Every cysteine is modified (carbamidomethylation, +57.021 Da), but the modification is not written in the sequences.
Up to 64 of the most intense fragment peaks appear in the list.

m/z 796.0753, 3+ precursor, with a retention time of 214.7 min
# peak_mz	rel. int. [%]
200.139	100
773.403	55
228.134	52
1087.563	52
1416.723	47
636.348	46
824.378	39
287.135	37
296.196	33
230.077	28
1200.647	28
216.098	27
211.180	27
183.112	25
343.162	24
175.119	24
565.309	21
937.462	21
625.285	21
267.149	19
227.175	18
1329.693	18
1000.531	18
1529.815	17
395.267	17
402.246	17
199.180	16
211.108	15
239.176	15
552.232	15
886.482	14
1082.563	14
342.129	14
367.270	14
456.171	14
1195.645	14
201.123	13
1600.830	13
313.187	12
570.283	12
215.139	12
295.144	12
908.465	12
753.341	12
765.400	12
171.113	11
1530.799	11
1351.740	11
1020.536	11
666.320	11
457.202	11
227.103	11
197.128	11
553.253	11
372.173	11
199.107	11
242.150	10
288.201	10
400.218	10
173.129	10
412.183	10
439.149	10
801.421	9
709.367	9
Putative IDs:
  NLDNLSQALSELSNLHAYNLR at M+1 (probable)
Modified residues: none
Molecular formula: C102H165N31O35
Calculated mass: 2384.2084 Da
Share of listed intensity explained: 62%
Cleavages seen: 18 of 20
Protein: Hemoglobin alpha, subunit D (HBAD, A0A674HCY7)
Organism: Taeniopygia guttata
Order not shown by the fragments: N1-L2, S6-Q7
Fragment assignments: 175.12 (y1), 288.20 (y2), 402.25 (y3), 565.31 (y4), 636.35 (y5), 773.40 (y6), 886.48 (y7), 1000.53 (y8), 1087.56 (y9), 1200.65 (y10), 1329.69 (y11), 1416.72 (y12), 1529.82 (y13), 765.40 (y13^2), 1600.83 (y14), 908.47 (y16^2), 228.13 (b2), 343.16 (b3), 457.20 (b4), 570.28 (b5), 211.11 (b2-NH3), 553.25 (b5-NH3), 200.14 (a2), 173.13 (internal LS-CO), 183.11 (internal LS-H2O), 201.12 (internal LS), 216.10 (internal SQ), 230.08 (internal DN), 287.14 (internal SQA), 313.19 (internal QAL), 400.22 (internal LSQA)

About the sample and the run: The sample comes from Taeniopygia guttata. The sample: run type: fraction series; extract: RIPA buffer protein extract, SDS-PAGE in-gel tryptic digest. Proteins were cut into peptides with trypsin. Instrument: Q Exactive, HCD.